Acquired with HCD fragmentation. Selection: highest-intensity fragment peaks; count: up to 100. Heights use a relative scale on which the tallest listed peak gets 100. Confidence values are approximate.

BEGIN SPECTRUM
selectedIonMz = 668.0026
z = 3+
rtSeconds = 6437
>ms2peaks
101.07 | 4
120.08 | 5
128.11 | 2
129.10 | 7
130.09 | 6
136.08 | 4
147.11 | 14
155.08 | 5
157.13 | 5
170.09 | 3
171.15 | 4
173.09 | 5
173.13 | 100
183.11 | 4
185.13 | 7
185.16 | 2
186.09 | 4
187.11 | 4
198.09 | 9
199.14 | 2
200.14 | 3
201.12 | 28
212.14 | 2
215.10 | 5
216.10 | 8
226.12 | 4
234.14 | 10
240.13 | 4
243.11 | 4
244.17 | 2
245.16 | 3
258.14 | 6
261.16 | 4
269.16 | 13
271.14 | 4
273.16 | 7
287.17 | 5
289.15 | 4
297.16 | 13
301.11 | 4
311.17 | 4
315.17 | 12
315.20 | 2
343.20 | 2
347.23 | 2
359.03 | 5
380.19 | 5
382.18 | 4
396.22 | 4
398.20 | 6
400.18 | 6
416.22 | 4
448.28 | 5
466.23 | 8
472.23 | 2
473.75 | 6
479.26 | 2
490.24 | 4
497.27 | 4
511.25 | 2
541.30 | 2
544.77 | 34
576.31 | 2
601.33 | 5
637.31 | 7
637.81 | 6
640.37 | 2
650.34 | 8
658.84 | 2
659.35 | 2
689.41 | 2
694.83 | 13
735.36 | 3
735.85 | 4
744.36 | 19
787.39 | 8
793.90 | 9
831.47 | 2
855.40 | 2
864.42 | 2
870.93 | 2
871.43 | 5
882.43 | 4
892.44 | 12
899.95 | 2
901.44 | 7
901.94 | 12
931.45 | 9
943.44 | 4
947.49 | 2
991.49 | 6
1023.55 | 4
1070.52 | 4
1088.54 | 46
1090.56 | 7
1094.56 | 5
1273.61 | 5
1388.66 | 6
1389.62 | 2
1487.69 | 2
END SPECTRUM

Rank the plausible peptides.
SLGGTVVDGQPGFHSDTLSK
Posterior probability: 0.99

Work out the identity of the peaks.
147.11 = y1; 234.14 = y2; 347.23 = y3; 448.28 = y4; 650.34 = y6; 787.39 = y7; 991.49 = y9; 1088.54 = y10; 544.77 = y10^2; 1273.61 = y12; 637.31 = y12^2; 1388.66 = y13; 694.83 = y13^2; 744.36 = y14^2; 793.90 = y15^2; 901.44 = y18^2; 201.12 = b2; 258.14 = b3; 315.17 = b4; 416.22 = b5; 129.10 = y1-H2O; 130.09 = y1-NH3; 1070.52 = y10-H2O; 735.36 = y14-H2O^2; 735.85 = y14-NH3^2; 864.42 = y17-NH3^2; 892.44 = y18-H2O^2; 183.11 = b2-H2O; 240.13 = b3-H2O; 297.16 = b4-H2O; 398.20 = b5-H2O; 497.27 = b6-H2O; 173.13 = a2; 287.17 = a4; 155.08 = PG internal; 171.15 = VV-CO internal; 186.09 = GQ internal; 187.11 = VD-CO internal; 198.09 = GGT-H2O internal; 199.14 = VV internal; 215.10 = VD internal; 216.10 = GGT internal; 226.12 = QP internal; 301.11 = DGQ internal; 400.18 = VDGQ internal; 101.07 = immonium Q; 120.08 = immonium F; 901.94 = y18^2 isotope

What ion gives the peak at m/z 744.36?
m/z 744.36 is due to y14^2, that is, the last 14 residues (VDGQPGFHSDTLSK), charge 2+.

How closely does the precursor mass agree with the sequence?
Taking 668.0007 as the calculated m/z, the error equals +2.8 ppm.

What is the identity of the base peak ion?
Identity of m/z 173.13: a2 - the first 2 residues (SL), charge 1+, minus CO.

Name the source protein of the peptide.
YTH domain-containing family protein 1 (YTHDF1, Q9BYJ9), residues 157 to 176.